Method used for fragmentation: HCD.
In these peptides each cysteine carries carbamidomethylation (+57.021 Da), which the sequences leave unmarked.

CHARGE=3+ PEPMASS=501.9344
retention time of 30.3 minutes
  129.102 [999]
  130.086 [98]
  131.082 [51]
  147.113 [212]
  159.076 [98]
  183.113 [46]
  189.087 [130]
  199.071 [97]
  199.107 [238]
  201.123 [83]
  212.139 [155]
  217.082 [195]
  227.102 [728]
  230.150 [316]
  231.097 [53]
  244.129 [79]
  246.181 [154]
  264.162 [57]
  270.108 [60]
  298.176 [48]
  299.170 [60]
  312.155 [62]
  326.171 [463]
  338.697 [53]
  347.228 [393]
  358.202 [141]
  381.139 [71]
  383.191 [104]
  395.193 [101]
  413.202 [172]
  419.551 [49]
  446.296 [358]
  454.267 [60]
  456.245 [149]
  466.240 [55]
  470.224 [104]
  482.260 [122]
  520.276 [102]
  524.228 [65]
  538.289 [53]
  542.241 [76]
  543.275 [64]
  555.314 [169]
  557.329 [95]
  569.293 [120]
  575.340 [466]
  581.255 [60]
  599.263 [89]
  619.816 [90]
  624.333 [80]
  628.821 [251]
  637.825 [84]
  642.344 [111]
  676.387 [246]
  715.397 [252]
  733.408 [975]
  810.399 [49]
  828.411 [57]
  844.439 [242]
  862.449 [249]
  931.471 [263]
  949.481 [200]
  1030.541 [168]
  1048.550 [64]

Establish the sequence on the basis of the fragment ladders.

The neutral mass of the precursor (m/z 501.9344, 3+) is 1502.781 Da.

The y ladder begins at 19.018 (water plus a proton) and is read from the C-terminus:
y1 147.113: +128.095 = K
y2 246.181: +99.068 = V
y3 347.228: +101.047 = T
y4 446.296: +99.068 = V
y5 575.340: +129.044 = E
y6 676.387: +101.047 = T
y7 733.408: +57.021 = G
y8 862.449: +129.041 = E
y9 949.481: +87.032 = S
y10 1048.550: +99.069 = V
What is left from the last y ion to MH+: 455.24 = an unassigned stretch

Here is the b series, read from the N-terminus and starting from a proton (1.007):
b2 230.150: +229.143 = a gap that could be K + T
b4 456.245: +226.095 = a gap that could be E + P
b5 555.314: +99.069 = V
b6 642.344: +87.030 = S
b ion 828.411: +186.067 = a gap that could be W, or A + D, or E + G

From these steps alone: [gap 229.143][gap 226.095]VSEGTEVTVK.

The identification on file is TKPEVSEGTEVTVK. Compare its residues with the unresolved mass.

The gap of 229.143 is TK, calculated 229.143.
The gap of 226.095 is PE, calculated 226.095.
Peptide mass: 1502.783 Da (calculated).

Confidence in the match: 99%
Peak annotations: 129.102 = y1-H2O; 130.086 = y1-NH3; 131.082 = internal GT-CO; 147.113 = y1; 159.076 = internal GT; 183.113 = internal VT-H2O; 189.087 = internal SE-CO; 199.071 = internal SE-H2O; 199.107 = internal PE-CO; 201.123 = internal VT; 212.139 = b2-H2O; 217.082 = internal SE; 227.102 = internal PE; 230.150 = b2; 231.097 = internal TE; 246.181 = y2; 326.171 = internal PEV; 338.697 = y6^2; 347.228 = y3; 358.202 = y7-H2O^2; 413.202 = internal PEVS; 446.296 = y4; 454.267 = internal KPEV; 456.245 = b4; 466.240 = y9-H2O^2; 538.289 = b5-NH3; 542.241 = internal PEVSE; 555.314 = b5; 557.329 = y5-H2O; 575.340 = y5; 599.263 = internal PEVSEG; 624.333 = b6-H2O; 628.821 = y12-H2O^2; 637.825 = y12^2; 642.344 = b6; 676.387 = y6; 715.397 = y7-H2O; 733.408 = y7; 810.399 = b8-H2O; 828.411 = b8; 844.439 = y8-H2O; 862.449 = y8; 931.471 = y9-H2O; 949.481 = y9; 1030.541 = y10-H2O; 1048.550 = y10